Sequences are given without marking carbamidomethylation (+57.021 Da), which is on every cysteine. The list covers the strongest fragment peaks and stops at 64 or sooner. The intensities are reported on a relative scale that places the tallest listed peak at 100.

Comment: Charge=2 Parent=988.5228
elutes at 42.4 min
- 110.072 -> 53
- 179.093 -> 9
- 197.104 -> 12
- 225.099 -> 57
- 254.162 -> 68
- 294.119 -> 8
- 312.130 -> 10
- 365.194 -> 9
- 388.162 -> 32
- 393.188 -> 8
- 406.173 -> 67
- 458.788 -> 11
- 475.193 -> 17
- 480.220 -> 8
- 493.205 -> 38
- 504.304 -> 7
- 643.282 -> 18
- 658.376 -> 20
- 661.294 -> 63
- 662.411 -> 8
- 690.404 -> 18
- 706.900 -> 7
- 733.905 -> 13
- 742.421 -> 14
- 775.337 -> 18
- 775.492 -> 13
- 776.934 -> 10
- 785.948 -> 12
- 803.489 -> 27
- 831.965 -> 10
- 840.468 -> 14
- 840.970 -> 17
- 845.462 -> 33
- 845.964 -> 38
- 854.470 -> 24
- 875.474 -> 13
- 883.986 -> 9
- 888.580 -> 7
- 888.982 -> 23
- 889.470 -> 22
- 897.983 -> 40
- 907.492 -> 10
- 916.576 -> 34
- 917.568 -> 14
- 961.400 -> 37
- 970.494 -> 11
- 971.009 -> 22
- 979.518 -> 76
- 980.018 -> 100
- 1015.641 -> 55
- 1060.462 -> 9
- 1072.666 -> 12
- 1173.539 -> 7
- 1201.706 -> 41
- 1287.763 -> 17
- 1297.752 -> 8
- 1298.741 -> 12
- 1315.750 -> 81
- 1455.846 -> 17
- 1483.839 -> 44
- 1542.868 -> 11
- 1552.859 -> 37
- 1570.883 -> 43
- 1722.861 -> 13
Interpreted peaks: {"y3 +HSY": 406.173, "y4 +S": 493.205, "y6 +PA": 661.294, "y7 +N": 775.337, "y9 +GE": 961.400, "y10 +V": 1060.462, "b2 +RP": 254.162, "b4 +HL": 504.304, "b6 +SV": 690.404, "b7 +I": 803.489, "b8 +L": 916.576, "b9 +V": 1015.641, "b10 +G": 1072.666, "b11 +E": 1201.706, "b12 +N": 1315.750, "b12++": 658.376, "b13++ +P": 706.900, "b14 +A": 1483.839, "b14++": 742.421, "b15 +S": 1570.883, "b16++ +H": 854.470, "b17++ +S": 897.983, "y3-H2O": 388.162, "y4-H2O": 475.193, "y6-H2O": 643.282, "b14-NH3++": 733.905, "b15-H2O": 1552.859, "b15-H2O++": 776.934, "b16-H2O++": 845.462, "b17-H2O++": 888.982, "b17-NH3++": 889.470, "a6": 662.411, "a7": 775.492, "a8": 888.580, "a14": 1455.846, "a15": 1542.868, "prec-H2O++": 979.518, "prec-NH3++": 980.018, "int SH-CO": 197.104, "int SH": 225.099, "int SHS-H2O": 294.119, "int SHS": 312.130, "int PASH": 393.188, "int PASHS": 480.220, "imm(H)": 110.072, "b16-H2O++ M+1": 845.964}
Sequence: RPHLSVILVGENPASHSY (prob. 0.99)
Precursor error: +1.8 ppm
Species: Homo sapiens
Measured neutral mass: 1975.031 Da
Stretches of unproven order: R1-P2, H3-L4, S5-V6

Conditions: Biological source: Homo sapiens. For these spectra the fragmentation method was HCD.